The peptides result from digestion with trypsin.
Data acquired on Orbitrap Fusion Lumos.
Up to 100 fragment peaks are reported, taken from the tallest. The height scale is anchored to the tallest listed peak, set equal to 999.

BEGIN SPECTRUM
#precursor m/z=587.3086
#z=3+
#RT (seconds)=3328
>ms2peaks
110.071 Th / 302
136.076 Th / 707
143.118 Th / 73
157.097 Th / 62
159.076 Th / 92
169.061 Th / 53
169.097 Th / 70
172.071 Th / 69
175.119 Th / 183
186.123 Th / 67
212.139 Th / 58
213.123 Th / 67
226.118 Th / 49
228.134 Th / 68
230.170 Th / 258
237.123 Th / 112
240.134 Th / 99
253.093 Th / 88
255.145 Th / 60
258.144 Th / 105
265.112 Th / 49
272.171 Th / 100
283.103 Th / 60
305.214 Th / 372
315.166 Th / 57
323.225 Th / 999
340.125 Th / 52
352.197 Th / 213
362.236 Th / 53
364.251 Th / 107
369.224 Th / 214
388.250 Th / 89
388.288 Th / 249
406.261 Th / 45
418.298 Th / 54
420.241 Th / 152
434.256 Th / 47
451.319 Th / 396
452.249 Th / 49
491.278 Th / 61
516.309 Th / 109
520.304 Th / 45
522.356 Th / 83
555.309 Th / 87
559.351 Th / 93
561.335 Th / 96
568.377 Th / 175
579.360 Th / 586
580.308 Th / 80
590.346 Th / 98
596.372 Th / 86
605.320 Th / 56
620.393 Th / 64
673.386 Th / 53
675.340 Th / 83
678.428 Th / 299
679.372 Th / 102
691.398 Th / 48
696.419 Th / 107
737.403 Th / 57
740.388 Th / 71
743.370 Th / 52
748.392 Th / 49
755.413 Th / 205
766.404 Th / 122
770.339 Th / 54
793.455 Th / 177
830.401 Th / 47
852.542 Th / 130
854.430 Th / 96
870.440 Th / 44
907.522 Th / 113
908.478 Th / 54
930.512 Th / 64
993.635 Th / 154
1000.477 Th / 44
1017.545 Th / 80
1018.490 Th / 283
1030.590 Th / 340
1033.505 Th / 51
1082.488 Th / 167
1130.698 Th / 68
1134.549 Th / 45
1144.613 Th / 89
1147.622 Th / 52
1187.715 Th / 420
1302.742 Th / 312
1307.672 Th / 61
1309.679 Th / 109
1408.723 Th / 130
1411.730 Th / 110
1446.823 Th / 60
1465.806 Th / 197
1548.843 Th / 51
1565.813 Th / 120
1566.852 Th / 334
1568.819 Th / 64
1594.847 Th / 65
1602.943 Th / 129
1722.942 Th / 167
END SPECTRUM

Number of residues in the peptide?
The peptide has 12 residues.

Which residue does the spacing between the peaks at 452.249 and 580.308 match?
The gap comes to 128.059. The residue that fits is glutamine (Q), residue mass 128.059.

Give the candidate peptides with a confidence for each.
(tmtpro)-M(ox)QYSHDVPLPPR
Confidence: near certain, 99%

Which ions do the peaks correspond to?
{"y(1)": 175.119, "y(2)": 272.171, "y(3)": 369.224, "y(5)": 579.360, "y(6)": 678.428, "y(7)": 793.455, "y(8)": 930.512, "y(9)": 1017.545, "b(1)": 452.249, "b(2)": 580.308, "b(3)": 743.370, "b(4)": 830.401, "b(6)": 1082.488, "y(2)-NH3": 255.145, "y(3)-NH3": 352.197, "b(2)-CH4SO": 516.309, "b(3)-CH4SO": 679.372, "b(4)-CH4SO": 766.404, "b(6)-CH4SO": 1018.490, "internal SHD": 340.125, "imm(H)": 110.071, "imm(Y)": 136.076, "cleaved tag": 305.214}

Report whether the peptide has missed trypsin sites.
No, none.